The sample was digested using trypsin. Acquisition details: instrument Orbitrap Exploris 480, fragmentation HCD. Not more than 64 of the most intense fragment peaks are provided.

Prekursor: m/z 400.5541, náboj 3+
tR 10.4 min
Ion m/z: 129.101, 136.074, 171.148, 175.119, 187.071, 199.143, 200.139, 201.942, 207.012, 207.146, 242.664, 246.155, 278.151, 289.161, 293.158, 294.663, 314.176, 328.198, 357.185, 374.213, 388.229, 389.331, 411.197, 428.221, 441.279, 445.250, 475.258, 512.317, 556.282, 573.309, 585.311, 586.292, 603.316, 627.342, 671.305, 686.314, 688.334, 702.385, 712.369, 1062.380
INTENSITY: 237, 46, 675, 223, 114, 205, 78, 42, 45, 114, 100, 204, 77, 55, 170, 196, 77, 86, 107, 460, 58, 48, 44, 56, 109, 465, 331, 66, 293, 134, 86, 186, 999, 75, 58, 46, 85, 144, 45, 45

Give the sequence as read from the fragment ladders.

Taking the precursor at m/z 400.5541 with its charge of 3+, we get a neutral mass of 1198.640 Da.

y ladder, starting at 19.018 for water plus a proton, read from the C-terminus:
y1 175.119: +156.101 = R
y2 246.155: +71.036 = A
y3 374.213: +128.058 = Q
y4 445.250: +71.037 = A
y5 573.309: +128.059 = Q
y6 688.334: +115.025 = D
Going from the last y ion to the whole peptide (MH+): 511.31 = residues not identified by this step

From a start of one proton (1.007), the b ions read from the N-terminal end:
b2 200.139: +199.132 = a gap (could be A + K, in either order)
b3 328.198: +128.059 = Q
b4 441.279: +113.081 = L/I
b5 512.317: +71.038 = A
b6 627.342: +115.025 = D

Together the steps give [199.132]QLADQAQAR, with each open stretch written as its mass. Mass does not tell L from I, so L stands for either.

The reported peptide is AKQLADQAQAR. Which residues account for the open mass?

199.132 Da is AK, whose residues add up to 199.132.
Whole peptide: calculated 1198.642 Da, measured 1198.640.

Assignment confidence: high, 99%
Annotated peaks:
y(1)	175.119
b(2)	200.139
y(2)	246.155
b(6)++	314.176
b(3)	328.198
y(3)-NH3	357.185
y(3)	374.213
y(4)-NH3	428.221
b(4)	441.279
y(4)	445.250
b(5)	512.317
y(5)-NH3	556.282
y(5)	573.309
b(6)	627.342
y(6)-NH3	671.305
y(6)	688.334